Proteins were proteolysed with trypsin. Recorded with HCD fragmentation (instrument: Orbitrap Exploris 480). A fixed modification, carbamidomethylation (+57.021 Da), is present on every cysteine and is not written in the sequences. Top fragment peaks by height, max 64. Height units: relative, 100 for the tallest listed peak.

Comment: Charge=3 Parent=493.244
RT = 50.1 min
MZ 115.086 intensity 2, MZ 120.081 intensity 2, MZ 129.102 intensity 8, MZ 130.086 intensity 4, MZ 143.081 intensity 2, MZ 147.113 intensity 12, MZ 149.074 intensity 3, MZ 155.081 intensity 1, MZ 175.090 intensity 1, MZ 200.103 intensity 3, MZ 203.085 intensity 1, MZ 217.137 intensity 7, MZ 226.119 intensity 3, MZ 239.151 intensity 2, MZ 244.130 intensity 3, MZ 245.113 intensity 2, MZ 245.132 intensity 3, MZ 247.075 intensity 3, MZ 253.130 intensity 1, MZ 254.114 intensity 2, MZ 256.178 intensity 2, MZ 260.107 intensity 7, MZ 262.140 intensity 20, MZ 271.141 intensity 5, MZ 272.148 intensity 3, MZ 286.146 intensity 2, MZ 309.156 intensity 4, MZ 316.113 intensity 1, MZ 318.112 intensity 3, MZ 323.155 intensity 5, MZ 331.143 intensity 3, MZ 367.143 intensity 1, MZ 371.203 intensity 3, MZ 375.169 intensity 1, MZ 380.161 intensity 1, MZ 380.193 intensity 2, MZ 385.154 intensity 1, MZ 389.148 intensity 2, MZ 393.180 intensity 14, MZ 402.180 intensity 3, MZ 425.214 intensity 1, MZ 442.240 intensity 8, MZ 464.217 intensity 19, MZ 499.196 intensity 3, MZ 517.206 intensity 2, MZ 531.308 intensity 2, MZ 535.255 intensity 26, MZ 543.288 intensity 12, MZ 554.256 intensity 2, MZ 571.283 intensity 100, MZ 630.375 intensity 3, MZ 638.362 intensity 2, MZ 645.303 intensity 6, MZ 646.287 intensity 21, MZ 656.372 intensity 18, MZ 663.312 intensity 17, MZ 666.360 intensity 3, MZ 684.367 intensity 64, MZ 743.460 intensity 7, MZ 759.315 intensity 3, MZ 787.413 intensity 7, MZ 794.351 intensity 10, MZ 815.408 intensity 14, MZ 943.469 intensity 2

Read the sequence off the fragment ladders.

At charge 3+, a precursor m/z of 493.244 gives a neutral mass of 1476.710 Da.

Start at 19.018 (water plus a proton) and follow the y series from the C-terminus:
y1 147.113: +128.095 = K
y2 262.140: +115.027 = D
y3 393.180: +131.040 = M
y4 464.217: +71.037 = A
y5 535.255: +71.038 = A
y6 663.312: +128.057 = Q
y7 794.351: +131.039 = M
From the final y ion to the full peptide (MH+): 683.37 = a gap of unknown composition

Here is the b series, read from the N-terminus and starting from a proton (1.007):
b2 256.178: +255.171 = a gap that fits R + V (order open)
b3 371.203: +115.025 = D
b4 442.240: +71.037 = A
b5 571.283: +129.043 = E
b6 684.367: +113.084 = L/I
b7 815.408: +131.041 = M
b8 943.469: +128.061 = Q

The steps fix [255.171]DAELMQAAMDK, where a mass stands for residues that they leave open. L = Leu or Ile.

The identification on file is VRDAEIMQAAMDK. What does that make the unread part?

- VR: calculated 255.170, observed 255.171
The whole peptide comes to 1476.706 Da, against 1476.710 measured.

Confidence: very strong
Fragment assignments: b5 at 571.283 | b6 at 684.367 | y5 at 535.255 | y6-17 at 646.287 | y2 at 262.140 | y4 at 464.217 | a6 at 656.372 | y6 at 663.312 | y3 at 393.180 | b7 at 815.408 | a5 at 543.288 | y1 at 147.113 | y7 at 794.351 | y1-18 at 129.102 | b4 at 442.240 | internal-MQ at 260.107 | a7 at 787.413 | internal-IM-28 at 217.137 | y6-18 at 645.303 | internal-QAA at 271.141 | y6-18^2+ at 323.155 | y1-17 at 130.086 | b3 at 371.203 | internal-QA at 200.103 | internal-MD at 247.075 | internal-IM at 245.132 | internal-MQAA at 402.180 | y2-18 at 244.130 | b6-18 at 666.360 | internal-MQA at 331.143 | internal-AMD at 318.112 | b2-17^2+ at 120.081 | b2-17 at 239.151 | b5^2+ at 286.146 | b8 at 943.469 | internal-AA at 143.081 | b2 at 256.178 | internal-AAMD at 389.148 | y2-17 at 245.113 | internal-AA-28 at 115.086 | y10^2+ at 554.256 | b4-17 at 425.214 | internal-DAE at 316.113 | internal-AM-28 at 175.090 | y3-18 at 375.169 | internal-AM at 203.085